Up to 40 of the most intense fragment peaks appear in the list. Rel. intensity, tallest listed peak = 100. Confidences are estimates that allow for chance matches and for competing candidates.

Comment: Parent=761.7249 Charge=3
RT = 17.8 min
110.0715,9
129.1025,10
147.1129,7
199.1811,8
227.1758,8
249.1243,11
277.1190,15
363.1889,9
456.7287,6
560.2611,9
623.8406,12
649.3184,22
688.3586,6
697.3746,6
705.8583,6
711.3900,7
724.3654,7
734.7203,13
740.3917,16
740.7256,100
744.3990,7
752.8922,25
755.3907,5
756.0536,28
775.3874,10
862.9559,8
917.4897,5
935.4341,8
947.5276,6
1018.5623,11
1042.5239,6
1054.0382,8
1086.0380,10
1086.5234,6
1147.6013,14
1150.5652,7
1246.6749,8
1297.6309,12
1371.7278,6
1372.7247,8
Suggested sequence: ISEISLRDLTNEHSKHM[+15.9949]TR (uncertain, 60%)
Measured neutral mass: 2282.153 Da
Identified fragments:
110.0715,9 = H immonium
129.1025,10 = ?
147.1129,7 = ?
199.1811,8 = ?
227.1758,8 = ?
249.1243,11 = ?
277.1190,15 = ?
363.1889,9 = ?
456.7287,6 = y7++
560.2611,9 = y4
623.8406,12 = ?
649.3184,22 = ?
688.3586,6 = y5
697.3746,6 = ?
705.8583,6 = ?
711.3900,7 = y6-CH4SO
724.3654,7 = ?
734.7203,13 = ?
740.3917,16 = precursor-CH4SO+++
740.7256,100 = ?
744.3990,7 = ?
752.8922,25 = ?
755.3907,5 = ?
756.0536,28 = precursor-NH3+++
775.3874,10 = y6
862.9559,8 = ?
917.4897,5 = ?
935.4341,8 = ?
947.5276,6 = ?
1018.5623,11 = ?
1042.5239,6 = ?
1054.0382,8 = ?
1086.0380,10 = ?
1086.5234,6 = ?
1147.6013,14 = ?
1150.5652,7 = ?
1246.6749,8 = ?
1297.6309,12 = ?
1371.7278,6 = b12
1372.7247,8 = b12 iso1

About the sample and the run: Species in the dataset: Nitratidesulfovibrio vulgaris str. Hildenborough and Methanococcus maripaludis S2. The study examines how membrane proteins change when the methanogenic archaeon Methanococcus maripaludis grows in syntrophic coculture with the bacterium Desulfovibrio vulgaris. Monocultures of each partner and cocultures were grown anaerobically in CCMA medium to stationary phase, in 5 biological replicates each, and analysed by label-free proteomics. Sample conditions: treatment: monoculture; material: whole cells; medium: CCMA medium, anaerobic, 37 °C; time: stationary phase. Digestion: trypsin. Instrument and fragmentation method: Orbitrap Exploris 480, HCD.